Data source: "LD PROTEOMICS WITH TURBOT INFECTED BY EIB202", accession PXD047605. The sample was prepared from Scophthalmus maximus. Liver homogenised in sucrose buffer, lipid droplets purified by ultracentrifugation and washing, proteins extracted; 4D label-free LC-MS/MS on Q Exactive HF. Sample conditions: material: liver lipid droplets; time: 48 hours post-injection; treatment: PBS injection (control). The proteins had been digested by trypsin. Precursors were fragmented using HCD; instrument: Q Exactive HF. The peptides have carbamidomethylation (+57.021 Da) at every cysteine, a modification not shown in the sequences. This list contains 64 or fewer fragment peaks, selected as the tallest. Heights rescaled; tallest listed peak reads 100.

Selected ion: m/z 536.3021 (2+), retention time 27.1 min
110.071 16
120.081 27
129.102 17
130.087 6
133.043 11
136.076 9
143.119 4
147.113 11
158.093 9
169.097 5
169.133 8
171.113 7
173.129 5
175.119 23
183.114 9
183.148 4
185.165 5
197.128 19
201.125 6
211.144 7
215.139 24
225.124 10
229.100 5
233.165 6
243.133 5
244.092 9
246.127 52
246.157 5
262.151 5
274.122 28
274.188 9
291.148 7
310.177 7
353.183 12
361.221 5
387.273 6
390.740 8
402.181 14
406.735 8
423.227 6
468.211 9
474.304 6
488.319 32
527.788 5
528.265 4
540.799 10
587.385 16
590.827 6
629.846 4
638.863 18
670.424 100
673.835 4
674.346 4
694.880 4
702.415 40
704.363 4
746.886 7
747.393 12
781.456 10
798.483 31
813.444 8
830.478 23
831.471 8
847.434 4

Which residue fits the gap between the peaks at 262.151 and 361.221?
With a residue mass of 99.068, valine (V) matches the gap of 99.070.

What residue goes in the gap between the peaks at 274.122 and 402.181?
Difference 128.059, in line with glutamine (Q) (residue mass 128.059).

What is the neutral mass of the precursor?
1070.590 Da, where the mass equals 2 times (m/z − 1.00728).

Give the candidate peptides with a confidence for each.
1) CLQPVLVSR [very strong, 99%]

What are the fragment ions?
y6 (670.424), a2 (246.127), y7 (798.483), b2 (274.122), y1 (175.119), b3 (402.181), a1 (133.043), y7-NH3 (781.456), y1-NH3 (158.093), y7-H2O²⁺ (390.740), y4 (474.304), y3 (361.221), y2 (262.151), parent-NH3²⁺ (527.788)